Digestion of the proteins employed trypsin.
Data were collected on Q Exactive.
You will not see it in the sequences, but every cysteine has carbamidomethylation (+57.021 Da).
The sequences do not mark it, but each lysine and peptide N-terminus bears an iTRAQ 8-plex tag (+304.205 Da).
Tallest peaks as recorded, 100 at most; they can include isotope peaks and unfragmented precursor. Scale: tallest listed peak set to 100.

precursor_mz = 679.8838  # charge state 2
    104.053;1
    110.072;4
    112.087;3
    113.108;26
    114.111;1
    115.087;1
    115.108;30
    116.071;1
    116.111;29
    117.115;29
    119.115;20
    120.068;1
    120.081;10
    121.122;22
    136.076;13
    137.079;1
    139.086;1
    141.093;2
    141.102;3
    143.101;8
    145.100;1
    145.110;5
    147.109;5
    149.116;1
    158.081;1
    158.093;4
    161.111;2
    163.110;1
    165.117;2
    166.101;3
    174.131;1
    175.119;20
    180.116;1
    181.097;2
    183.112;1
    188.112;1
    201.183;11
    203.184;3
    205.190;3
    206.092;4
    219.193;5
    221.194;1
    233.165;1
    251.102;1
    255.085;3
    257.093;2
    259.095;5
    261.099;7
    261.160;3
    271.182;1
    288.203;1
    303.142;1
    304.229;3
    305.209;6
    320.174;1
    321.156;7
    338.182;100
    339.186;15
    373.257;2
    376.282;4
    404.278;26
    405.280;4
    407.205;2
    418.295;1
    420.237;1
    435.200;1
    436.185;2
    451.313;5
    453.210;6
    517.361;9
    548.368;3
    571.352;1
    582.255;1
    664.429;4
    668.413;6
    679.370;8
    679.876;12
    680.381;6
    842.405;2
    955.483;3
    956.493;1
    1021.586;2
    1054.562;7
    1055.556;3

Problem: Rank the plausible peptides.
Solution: VIFLEN(deam)YR
Assignment confidence: 99%

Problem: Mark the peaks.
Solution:
338.18: y2
115.11: reporter ion
117.12: reporter ion
116.11: reporter ion
113.11: reporter ion
404.28: b1
121.12: reporter ion
175.12: y1
119.12: reporter ion
339.19: y2 isotope
136.08: imm(Y)
517.36: b2
321.16: y2-NH3
453.21: y3
405.28: b1 isotope
158.09: y1-NH3
664.43: b3
376.28: a1
955.48: y7
112.09: imm(R-NH3)
261.16: internal IF
436.19: y3-NH3
1021.59: b6
842.41: y6
956.49: y7 isotope
233.17: internal IF-CO
114.11: reporter ion
320.17: y2-H2O
582.26: y4
137.08: imm(Y) isotope
435.20: y3-H2O